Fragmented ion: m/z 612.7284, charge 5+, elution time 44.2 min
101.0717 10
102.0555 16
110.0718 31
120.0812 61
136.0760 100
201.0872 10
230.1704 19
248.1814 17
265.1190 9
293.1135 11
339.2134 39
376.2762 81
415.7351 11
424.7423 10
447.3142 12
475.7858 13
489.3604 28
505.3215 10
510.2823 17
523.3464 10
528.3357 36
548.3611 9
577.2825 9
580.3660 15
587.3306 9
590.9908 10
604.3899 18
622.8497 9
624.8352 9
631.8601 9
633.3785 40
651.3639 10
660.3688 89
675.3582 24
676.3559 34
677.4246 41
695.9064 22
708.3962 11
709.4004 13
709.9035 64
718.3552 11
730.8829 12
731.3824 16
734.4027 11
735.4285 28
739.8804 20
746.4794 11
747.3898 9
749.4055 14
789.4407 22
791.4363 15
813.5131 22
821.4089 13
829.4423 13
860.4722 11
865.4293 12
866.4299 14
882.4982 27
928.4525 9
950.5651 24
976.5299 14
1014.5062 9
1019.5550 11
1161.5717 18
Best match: (+229.16)-LVSGVQHPGSAGVYETTQHFMDIK(+229.16) (high, 99%)
Calculated mass: 3058.5952 Da; Intensity explained: 61%; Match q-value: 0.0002; Species: Rattus norvegicus; Measured neutral mass: 3058.606 Da; Order not shown by the fragments: L1-Q6, P8-A11, T17-Q18
Annotation:
101.0717 immonium Q
102.0555 immonium E
110.0718 immonium H
120.0812 immonium F
136.0760 immonium Y
230.1704 intact tag
265.1190 int YE-CO
293.1135 int YE
376.2762 y1
475.7858 b7++
489.3604 y2
510.2823 y6++
587.3306 b10-H2O++
604.3899 y3
622.8497 b11-H2O++
624.8352 y8++
631.8601 b11++
651.3639 b12-H2O++
660.3688 b12++
675.3582 y9++
709.9035 b13++
730.8829 y10-H2O++
731.3824 y10-H2O++ isotope
735.4285 y4
739.8804 y10++
791.4363 b14++
813.5131 b6
821.4089 y11++
882.4982 y5
950.5651 b7
1019.5550 y6

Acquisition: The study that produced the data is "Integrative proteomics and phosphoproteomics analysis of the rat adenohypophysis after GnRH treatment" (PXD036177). Sample organism: Rattus norvegicus. Sample conditions: material: adenohypophysis; multiplexed conditions: negative control and GnRH (gonadorelin) treated. Protease for the digest: trypsin. Fragmentation by HCD; spectra measured on Q Exactive HF.